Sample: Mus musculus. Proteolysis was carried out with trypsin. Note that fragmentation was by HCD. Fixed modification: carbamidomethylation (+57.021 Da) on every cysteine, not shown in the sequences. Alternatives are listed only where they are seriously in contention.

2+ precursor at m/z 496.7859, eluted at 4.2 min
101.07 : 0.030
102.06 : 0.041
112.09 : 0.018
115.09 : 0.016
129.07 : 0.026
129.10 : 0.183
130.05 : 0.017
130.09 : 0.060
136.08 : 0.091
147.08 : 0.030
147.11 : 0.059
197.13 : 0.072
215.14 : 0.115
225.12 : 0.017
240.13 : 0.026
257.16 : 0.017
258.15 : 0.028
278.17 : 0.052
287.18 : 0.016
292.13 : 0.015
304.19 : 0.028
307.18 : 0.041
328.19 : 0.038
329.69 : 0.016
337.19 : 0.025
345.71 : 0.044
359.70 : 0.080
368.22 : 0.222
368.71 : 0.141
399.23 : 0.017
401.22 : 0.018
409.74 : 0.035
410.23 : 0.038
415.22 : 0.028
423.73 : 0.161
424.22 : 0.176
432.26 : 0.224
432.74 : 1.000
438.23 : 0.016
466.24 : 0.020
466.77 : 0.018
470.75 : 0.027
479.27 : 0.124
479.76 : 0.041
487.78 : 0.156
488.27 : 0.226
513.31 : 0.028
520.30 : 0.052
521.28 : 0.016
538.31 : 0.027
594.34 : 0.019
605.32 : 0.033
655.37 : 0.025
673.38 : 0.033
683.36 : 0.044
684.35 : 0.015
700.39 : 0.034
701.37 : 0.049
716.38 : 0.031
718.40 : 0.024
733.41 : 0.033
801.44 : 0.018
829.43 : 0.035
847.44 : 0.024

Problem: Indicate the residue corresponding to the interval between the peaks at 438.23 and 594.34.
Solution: For a gap of 156.11, the match is arginine (R), with residue mass 156.10.

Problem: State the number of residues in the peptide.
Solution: Residues: 7.

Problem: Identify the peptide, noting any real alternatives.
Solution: EIRRYQK
Confidence: very strong, 98%

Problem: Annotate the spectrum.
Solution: y1 +K = 147.11; y3 +YQ = 438.23; y4 +R = 594.34; y6²⁺ +IR = 432.26; b3 +EIR = 399.23; b4²⁺ +R = 278.17; b5 +Y = 718.40; b5²⁺ = 359.70; b6²⁺ +Q = 423.73; y1-H2O = 129.10; y1-NH3 = 130.09; y2-H2O = 257.16; y2-NH3 = 258.15; y5-NH3 = 733.41; b2-H2O = 225.12; b4-NH3 = 538.31; b5-H2O = 700.39; b5-NH3 = 701.37; b6-NH3 = 829.43; b6-NH3²⁺ = 415.22; a1 = 102.06; a2 = 215.14; precursor-H2O²⁺ = 487.78; precursor-NH3²⁺ = 488.27; imm Q = 101.07; imm R-NH3 = 112.09; imm Y = 136.08

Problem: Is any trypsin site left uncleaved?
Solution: 2 left uncut: after R3 and R4.

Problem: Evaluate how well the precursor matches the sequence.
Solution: +0.9 ppm, based on a calculated m/z of 496.7854.

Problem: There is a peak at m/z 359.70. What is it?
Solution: m/z 359.70 is assigned as b5²⁺, that is, the first 5 residues (EIRRY), charge 2+.